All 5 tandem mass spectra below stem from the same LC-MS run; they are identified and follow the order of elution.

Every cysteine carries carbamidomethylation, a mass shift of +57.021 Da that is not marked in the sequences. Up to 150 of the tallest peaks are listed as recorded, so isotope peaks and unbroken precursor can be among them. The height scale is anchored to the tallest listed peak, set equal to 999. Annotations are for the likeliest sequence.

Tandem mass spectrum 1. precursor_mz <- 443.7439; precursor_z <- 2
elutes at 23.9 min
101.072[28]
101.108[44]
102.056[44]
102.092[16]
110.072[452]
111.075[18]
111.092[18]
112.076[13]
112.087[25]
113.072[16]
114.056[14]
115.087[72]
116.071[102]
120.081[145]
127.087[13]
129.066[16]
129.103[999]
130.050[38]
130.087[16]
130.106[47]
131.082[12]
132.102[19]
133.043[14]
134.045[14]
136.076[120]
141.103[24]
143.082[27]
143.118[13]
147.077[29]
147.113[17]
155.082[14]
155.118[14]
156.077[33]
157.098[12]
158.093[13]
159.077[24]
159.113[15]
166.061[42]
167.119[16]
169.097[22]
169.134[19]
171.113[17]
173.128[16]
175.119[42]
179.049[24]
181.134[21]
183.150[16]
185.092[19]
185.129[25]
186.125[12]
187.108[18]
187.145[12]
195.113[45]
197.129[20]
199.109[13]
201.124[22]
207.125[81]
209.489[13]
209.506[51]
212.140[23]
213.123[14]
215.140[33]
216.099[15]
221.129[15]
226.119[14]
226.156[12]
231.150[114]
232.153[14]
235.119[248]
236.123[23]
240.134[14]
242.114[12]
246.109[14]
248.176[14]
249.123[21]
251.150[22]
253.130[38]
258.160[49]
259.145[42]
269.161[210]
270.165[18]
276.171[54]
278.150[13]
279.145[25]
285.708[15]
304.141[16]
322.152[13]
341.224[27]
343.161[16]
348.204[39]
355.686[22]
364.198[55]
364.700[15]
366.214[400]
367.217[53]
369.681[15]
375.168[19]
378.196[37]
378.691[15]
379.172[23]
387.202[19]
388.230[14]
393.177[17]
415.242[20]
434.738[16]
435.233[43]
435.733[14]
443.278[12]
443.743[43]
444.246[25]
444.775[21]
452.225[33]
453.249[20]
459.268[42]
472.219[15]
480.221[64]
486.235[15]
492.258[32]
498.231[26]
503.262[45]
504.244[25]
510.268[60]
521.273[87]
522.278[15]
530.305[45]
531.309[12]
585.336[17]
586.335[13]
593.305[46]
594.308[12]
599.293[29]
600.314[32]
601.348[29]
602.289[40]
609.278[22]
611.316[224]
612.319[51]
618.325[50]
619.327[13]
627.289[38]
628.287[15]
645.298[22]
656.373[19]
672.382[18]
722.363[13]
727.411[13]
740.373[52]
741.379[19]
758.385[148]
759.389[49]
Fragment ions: y1 +L = 132.102, y2 +H = 269.161, y3 +P = 366.214, y4 +S = 453.249, y5 +G = 510.268, y6 +T = 611.316, y7 +F = 758.385, b2 +KF = 276.171, b5 +TGS = 521.273, b6 +P = 618.325, b7^2 +H = 378.196, y2-18 = 251.150, y3-18 = 348.204, y5-18 = 492.258, y6-18 = 593.305, y7-18 = 740.373, b2-18 = 258.160, b2-17 = 259.145, b5-18 = 503.262, b5-17 = 504.244, b6-18 = 600.314, b7-17^2 = 369.681, a1 = 101.108, a2 = 248.176, prec-18^2 = 434.738, prec-17^2 = 435.233, prec^2 = 443.743, internal-TG-28 = 131.082, internal-SP-28 = 157.098, internal-TG = 159.077, internal-SP = 185.092, internal-PH-28 = 207.125, internal-FT-28 = 221.129, internal-PH = 235.119, internal-GSP = 242.114, internal-TGS = 246.109, internal-FT = 249.123, internal-SPH-18 = 304.141, internal-SPH = 322.152, internal-TGSP = 343.161, internal-GSPH = 379.172, internal-FTGS = 393.177, imm(H) = 110.072, imm(F) = 120.081, imm(H)+i = 111.075, internal-PH+i = 236.123, y2+i = 270.165, y3+i = 367.217, prec-17^2+i = 435.733, prec^2+i = 444.246, b5+i = 522.278, y6-18+i = 594.308, y6+i = 612.319, b6+i = 619.327, y7-18+i = 741.379, y7+i = 759.389
Best match: KFTGSPHL
How sure: 99%
Not ruled out: none close

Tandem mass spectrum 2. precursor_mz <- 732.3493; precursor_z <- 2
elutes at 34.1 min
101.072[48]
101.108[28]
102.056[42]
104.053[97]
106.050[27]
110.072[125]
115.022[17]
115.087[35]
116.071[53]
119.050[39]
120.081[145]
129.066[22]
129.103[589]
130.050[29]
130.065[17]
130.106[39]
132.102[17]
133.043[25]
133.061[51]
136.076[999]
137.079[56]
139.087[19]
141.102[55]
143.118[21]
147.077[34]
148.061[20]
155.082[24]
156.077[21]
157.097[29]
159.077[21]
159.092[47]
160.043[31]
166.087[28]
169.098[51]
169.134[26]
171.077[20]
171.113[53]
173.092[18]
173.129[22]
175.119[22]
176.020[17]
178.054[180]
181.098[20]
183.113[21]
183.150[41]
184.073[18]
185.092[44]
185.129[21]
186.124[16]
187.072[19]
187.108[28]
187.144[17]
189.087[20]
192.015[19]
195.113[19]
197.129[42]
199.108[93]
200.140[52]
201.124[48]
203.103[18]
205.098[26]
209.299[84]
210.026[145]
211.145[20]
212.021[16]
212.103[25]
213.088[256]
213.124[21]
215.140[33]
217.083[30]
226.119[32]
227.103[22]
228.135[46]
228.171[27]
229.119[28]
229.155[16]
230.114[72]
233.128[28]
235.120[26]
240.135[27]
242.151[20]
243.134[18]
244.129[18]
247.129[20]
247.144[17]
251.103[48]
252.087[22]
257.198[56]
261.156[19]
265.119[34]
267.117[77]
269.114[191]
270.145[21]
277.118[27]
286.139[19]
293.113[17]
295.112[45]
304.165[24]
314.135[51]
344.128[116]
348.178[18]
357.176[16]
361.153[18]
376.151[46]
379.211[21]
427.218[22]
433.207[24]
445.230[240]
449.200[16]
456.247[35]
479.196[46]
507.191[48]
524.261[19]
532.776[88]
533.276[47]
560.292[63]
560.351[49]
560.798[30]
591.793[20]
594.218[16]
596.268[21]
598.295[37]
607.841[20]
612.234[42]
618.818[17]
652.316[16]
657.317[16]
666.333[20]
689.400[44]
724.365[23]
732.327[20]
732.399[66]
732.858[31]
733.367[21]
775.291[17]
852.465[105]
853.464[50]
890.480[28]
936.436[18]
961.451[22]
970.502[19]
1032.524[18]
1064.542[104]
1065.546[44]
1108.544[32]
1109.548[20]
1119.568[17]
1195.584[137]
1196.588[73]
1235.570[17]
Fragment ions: y1 +S = 106.050, y2 +Y = 269.114, y5 +PDM = 612.234, y6 +Y = 775.291, b2 +KK = 257.198, b5 +FGV = 560.351, b6 +E = 689.400, b7 +Y = 852.465, b9 +PD = 1064.542, b9^2 = 532.776, b10 +M = 1195.584, b10^2 = 598.295, y2-18 = 251.103, y5-18 = 594.218, b9-17^2 = 524.261, a1 = 101.108, internal-GVE = 286.139, internal-FGV = 304.165, internal-PDM = 344.128, internal-YPD = 376.151, internal-FGVE = 433.207, internal-YPDM = 507.191, imm(E) = 102.056, imm(M) = 104.053, imm(F) = 120.081, imm(Y) = 136.076, imm(Y)+i = 137.079, b9^2+i = 533.276, b7+i = 853.464, b9+i = 1065.546, b10+i = 1196.588
Best match: KKFGVEYPDMYS
How sure: 99%
Not ruled out: none close

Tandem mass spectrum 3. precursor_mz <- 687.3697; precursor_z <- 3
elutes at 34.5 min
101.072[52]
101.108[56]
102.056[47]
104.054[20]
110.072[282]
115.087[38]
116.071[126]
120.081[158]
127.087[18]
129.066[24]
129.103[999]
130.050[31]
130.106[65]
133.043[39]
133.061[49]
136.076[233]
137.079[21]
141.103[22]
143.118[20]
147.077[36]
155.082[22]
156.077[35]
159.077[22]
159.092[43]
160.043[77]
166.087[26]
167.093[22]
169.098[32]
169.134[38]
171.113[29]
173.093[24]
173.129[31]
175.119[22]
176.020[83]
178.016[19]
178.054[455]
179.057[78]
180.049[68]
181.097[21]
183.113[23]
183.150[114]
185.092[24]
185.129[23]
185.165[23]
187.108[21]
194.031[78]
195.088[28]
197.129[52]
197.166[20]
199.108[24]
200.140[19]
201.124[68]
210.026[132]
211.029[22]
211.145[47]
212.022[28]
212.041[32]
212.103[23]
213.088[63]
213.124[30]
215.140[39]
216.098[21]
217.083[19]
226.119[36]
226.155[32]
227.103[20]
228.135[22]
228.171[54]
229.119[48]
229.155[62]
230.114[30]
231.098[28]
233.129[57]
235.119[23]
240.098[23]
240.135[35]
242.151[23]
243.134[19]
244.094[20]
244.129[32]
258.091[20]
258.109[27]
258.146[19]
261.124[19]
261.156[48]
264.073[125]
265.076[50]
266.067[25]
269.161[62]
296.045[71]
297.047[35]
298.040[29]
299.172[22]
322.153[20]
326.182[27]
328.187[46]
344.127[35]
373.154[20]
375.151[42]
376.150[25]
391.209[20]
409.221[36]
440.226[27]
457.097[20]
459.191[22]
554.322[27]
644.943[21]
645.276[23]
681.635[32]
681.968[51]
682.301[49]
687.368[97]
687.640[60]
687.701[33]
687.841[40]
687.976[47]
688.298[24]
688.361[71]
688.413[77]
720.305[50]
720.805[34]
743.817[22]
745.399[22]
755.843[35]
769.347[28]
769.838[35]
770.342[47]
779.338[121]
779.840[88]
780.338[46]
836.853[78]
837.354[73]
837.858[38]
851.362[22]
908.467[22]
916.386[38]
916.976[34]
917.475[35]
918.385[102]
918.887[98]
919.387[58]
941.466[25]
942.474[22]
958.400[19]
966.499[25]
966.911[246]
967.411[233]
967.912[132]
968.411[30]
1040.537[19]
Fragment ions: y2 +HL = 269.161, y3 +G = 326.182, y4 +N = 440.226, y13^2 = 745.399, y16^2 +EVD = 916.976, y17^2 +V = 966.499, b2 +KV = 228.171, y4-17^2 = 212.103, b2-17 = 211.145, a1 = 101.108, prec^3 = 687.368, imm(Q) = 101.072, imm(E) = 102.056, imm(H) = 110.072, prec^3+i = 687.701, y16^2+i = 917.475
Best match: KVEVDLVNRDPNQLNGHL
How sure: 90%
Not ruled out: none close

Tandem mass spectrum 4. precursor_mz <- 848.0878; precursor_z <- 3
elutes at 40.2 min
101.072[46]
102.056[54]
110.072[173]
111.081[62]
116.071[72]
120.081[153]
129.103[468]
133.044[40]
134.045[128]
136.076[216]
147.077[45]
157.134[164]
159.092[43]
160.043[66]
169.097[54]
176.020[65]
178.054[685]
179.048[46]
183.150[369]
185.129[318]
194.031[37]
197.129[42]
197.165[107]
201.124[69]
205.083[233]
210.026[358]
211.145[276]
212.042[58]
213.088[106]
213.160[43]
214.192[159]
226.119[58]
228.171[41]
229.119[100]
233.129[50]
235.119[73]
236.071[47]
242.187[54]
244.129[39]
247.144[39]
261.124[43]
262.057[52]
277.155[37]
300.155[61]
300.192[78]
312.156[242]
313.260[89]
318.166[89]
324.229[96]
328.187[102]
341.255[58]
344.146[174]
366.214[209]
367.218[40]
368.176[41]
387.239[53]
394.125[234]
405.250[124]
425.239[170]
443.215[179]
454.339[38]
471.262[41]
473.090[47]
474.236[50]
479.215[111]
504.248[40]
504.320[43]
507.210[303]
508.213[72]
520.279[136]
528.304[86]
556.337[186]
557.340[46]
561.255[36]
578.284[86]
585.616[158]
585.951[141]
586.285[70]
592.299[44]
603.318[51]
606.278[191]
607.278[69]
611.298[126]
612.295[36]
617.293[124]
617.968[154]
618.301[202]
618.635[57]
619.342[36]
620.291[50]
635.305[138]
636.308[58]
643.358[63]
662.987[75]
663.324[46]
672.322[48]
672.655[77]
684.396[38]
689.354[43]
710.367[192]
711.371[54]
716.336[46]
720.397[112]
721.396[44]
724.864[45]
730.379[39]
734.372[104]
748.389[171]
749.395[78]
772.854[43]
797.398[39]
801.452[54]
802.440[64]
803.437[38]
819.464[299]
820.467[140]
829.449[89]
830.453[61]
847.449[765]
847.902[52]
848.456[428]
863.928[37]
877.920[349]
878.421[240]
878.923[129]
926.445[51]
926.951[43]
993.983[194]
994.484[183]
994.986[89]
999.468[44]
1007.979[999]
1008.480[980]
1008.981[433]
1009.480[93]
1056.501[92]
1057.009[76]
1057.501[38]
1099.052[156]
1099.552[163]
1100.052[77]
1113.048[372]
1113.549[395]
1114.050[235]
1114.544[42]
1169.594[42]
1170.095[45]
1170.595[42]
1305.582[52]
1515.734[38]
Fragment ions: y1 +D = 134.045, y2 +A = 205.083, y3 +I = 318.166, y5 +PI = 528.304, b2 +KD = 244.129, b4 +VM = 474.236, b5 +H = 611.298, b6 +V = 710.367, b7 +S = 797.398, b14^2 = 772.854, b16^2 +PL = 877.920, b17^2 +P = 926.445, b18^2 +Y = 1007.979, b19^2 +P = 1056.501, b20^2 +I = 1113.048, b21^2 +I = 1169.594, y3-18 = 300.155, b2-18 = 226.119, b18-17^2 = 999.468, internal-PII = 324.229, internal-VMH = 368.176, internal-PLPY = 471.262, imm(H) = 110.072, imm(C(cam)) = 133.044, imm(Y) = 136.076, b6+i = 711.371, b16^2+i = 878.421, b16^2+2i = 878.923, b17^2+i = 926.951, b18^2+i = 1008.480, b18^2+2i = 1008.981, b18^2+3i = 1009.480, b19^2+i = 1057.009, b20^2+i = 1113.549, b20^2+2i = 1114.050, b20^2+3i = 1114.544, b21^2+i = 1170.095, b21^2+2i = 1170.595
Best match: KDVMHVSGATDCSRPLPYPIIAD
How sure: 99%
Not ruled out: none close

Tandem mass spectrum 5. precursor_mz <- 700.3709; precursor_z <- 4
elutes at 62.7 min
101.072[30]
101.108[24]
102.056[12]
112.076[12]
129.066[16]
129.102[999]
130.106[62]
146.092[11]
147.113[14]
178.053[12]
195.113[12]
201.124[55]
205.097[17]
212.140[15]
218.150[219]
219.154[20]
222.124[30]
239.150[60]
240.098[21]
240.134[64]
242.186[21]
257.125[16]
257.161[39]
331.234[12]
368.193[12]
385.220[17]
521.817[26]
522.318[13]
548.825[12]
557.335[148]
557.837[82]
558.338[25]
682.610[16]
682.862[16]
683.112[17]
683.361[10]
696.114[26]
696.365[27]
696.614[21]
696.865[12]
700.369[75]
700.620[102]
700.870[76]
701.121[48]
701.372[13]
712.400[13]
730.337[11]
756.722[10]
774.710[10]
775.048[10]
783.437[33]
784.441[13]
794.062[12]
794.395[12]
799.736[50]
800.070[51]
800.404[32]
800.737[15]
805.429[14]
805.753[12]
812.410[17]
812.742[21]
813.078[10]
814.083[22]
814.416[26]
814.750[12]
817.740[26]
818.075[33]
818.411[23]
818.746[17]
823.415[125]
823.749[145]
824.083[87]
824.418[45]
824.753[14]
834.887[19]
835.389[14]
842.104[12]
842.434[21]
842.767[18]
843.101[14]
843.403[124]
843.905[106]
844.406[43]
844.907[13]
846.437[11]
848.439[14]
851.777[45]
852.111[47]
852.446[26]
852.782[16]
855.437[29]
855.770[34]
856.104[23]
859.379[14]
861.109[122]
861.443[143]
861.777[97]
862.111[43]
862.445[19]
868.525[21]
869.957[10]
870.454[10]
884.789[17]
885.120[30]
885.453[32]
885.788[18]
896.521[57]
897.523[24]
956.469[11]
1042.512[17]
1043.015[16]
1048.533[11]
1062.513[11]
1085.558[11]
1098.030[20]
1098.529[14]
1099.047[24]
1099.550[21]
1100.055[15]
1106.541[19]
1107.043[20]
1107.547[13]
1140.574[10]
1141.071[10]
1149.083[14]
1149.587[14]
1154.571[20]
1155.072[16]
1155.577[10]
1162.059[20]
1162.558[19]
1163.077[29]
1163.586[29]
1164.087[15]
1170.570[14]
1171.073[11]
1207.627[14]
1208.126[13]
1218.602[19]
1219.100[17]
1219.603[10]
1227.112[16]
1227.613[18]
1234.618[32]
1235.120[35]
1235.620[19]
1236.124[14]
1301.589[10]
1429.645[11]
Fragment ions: y2 +KA = 218.150, y3 +I = 331.234, y10^2 = 557.335, y21^2 = 1207.627, b2 +KQ = 257.161, b3 +Q = 385.220, b6 +TED = 730.337, b7 +E = 859.379, b14^2 = 843.403, b19^3 = 756.722, b20^3 +E = 799.736, b21^2 +A = 1234.618, b21^3 = 823.415, b22^3 +I = 861.109, y2-17 = 201.124, y10-17^2 = 548.825, b2-18 = 239.150, b2-17 = 240.134, b3-17 = 368.193, b14-17^2 = 834.887, a1 = 101.108, prec-17^4 = 696.114, prec^4 = 700.369, imm(Q) = 101.072, imm(E) = 102.056, y2+i = 219.154, y10^2+i = 557.837, y10^2+2i = 558.338, prec-17^4+i = 696.365, prec-17^4+2i = 696.614, prec-17^4+3i = 696.865, prec^4+i = 700.620, prec^4+2i = 700.870, prec^4+3i = 701.121, b20^3+i = 800.070, b20^3+2i = 800.404, b20^3+3i = 800.737, b21^3+i = 823.749, b21^3+2i = 824.083, b21^3+3i = 824.418, b14-17^2+i = 835.389, b14^2+i = 843.905, b14^2+2i = 844.406, b14^2+3i = 844.907, b22^3+i = 861.443, b22^3+2i = 861.777, b22^3+3i = 862.111, y21^2+i = 1208.126, b21^2+i = 1235.120, b21^2+2i = 1235.620, b21^2+3i = 1236.124
Best match: KQQTEDEIAELERDIRALEEAIKA
How sure: 90%
Not ruled out: none close

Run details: This sample is of Macrostomum lignano origin. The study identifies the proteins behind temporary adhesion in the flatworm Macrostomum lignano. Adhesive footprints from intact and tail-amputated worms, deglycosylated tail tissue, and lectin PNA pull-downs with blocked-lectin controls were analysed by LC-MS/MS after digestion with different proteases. Experimental condition: strain: DV1; material: tail tissue; extract: deglycosylated. The peptides result from digestion with Lys-N. Fragmentation by HCD; spectra measured on Q Exactive.